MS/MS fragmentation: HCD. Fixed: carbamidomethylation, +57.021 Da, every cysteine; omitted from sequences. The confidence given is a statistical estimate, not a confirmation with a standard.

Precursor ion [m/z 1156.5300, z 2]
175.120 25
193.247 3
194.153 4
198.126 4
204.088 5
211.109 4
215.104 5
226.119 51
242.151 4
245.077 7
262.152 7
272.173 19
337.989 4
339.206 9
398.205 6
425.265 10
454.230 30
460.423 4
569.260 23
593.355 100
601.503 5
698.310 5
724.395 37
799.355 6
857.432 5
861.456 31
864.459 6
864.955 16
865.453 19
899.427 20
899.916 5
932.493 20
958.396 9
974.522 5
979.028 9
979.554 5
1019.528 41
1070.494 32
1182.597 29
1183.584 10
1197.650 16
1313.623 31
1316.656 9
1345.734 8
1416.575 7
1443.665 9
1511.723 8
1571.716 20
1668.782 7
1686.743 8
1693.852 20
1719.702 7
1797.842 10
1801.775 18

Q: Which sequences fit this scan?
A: TAPQLDDEEMYSAHMPAHLR - 99%

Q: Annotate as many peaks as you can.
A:
| m/z | ion |
|---|---|
| 175.120 | y1 |
| 198.126 | int. PQ-28 |
| 226.119 | int. PQ |
| 242.151 | a3 |
| 245.077 | int. DE |
| 339.206 | int. PQL |
| 398.205 | b4 |
| 425.265 | y3 |
| 454.230 | int. PQLD |
| 569.260 | int. PQLDD |
| 593.355 | y5 |
| 724.395 | y6 |
| 861.456 | y7 |
| 932.493 | y8 |
| 1019.528 | y9 |
| 1070.494 | y18^2+ |
| 1182.597 | y10 |
| 1313.623 | y11 |
| 1571.716 | y13 |
| 1686.743 | y14 |
| 1719.702 | b15 |
| 1801.775 | y15 |

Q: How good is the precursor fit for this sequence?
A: Error +4.0 ppm vs. calculated m/z 1156.5254.

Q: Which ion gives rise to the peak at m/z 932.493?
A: m/z 932.493 is labelled y8, which refers to the last 8 residues (AHMPAHLR), charge 1+.

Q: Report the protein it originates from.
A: Marginal zone B- and B1-cell-specific protein (MZB1, Q8WU39), residues 30 to 49.